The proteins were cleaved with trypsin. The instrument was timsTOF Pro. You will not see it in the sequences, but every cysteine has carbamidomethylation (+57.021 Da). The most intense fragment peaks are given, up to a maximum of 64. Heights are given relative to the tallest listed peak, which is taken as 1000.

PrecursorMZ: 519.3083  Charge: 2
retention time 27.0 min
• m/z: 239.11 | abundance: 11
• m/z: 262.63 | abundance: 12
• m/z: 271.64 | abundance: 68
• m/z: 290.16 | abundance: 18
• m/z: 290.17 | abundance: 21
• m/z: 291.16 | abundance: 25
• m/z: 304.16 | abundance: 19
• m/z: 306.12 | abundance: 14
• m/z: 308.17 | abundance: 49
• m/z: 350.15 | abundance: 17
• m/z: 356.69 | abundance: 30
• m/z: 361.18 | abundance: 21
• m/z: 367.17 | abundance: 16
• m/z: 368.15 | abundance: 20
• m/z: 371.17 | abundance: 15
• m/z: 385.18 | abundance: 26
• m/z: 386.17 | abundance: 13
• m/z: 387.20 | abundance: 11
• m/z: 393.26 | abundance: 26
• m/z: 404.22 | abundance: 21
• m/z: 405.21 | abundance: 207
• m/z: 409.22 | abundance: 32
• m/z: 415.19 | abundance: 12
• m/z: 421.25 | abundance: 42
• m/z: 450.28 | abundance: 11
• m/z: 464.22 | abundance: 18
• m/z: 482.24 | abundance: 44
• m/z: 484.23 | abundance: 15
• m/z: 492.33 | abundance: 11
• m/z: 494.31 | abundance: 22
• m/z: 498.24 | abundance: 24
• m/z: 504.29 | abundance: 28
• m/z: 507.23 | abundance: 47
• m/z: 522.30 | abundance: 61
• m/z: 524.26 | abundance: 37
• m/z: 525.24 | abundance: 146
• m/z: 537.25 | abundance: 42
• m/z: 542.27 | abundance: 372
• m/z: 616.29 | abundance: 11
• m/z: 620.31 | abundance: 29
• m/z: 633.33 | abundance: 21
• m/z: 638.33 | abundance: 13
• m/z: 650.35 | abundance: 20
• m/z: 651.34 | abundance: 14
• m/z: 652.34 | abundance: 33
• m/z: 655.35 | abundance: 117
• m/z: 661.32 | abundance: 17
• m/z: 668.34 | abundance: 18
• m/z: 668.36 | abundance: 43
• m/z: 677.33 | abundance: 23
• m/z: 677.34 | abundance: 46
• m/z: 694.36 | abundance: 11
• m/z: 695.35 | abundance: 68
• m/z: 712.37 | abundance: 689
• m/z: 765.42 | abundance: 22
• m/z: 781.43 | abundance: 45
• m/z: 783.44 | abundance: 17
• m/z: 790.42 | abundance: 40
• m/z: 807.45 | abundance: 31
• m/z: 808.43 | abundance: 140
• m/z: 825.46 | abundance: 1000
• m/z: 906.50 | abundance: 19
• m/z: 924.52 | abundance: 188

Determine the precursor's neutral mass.
From (m/z − 1.00728) × 2 we get 1036.602 Da.

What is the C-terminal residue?
Arginine (R)

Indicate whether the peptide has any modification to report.
No modifications to list.

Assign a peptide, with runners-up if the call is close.
IVLGIHTER
Conf.: 99%

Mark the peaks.
* 239.11 = internal-HT
* 262.63 = y4-H2O^2
* 271.64 = y4^2
* 304.16 = y2
* 308.17 = internal-GIH
* 350.15 = internal-HTE-H2O
* 356.69 = y6^2
* 368.15 = internal-HTE
* 387.20 = y3-H2O
* 404.22 = y7-H2O^2
* 405.21 = y3
* 409.22 = internal-GIHT
* 421.25 = internal-LGIH
* 524.26 = y4-H2O
* 525.24 = y4-NH3
* 542.27 = y4
* 638.33 = y5-NH3
* 655.35 = y5
* 694.36 = y6-H2O
* 695.35 = y6-NH3
* 712.37 = y6
* 807.45 = y7-H2O
* 808.43 = y7-NH3
* 825.46 = y7
* 924.52 = y8

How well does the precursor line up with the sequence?
Theory gives m/z 519.3087; the error is then -0.8 ppm.

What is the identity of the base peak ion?
The peak at m/z 825.46 comes from y7, that is, the last 7 residues (LGIHTER), charge 1+.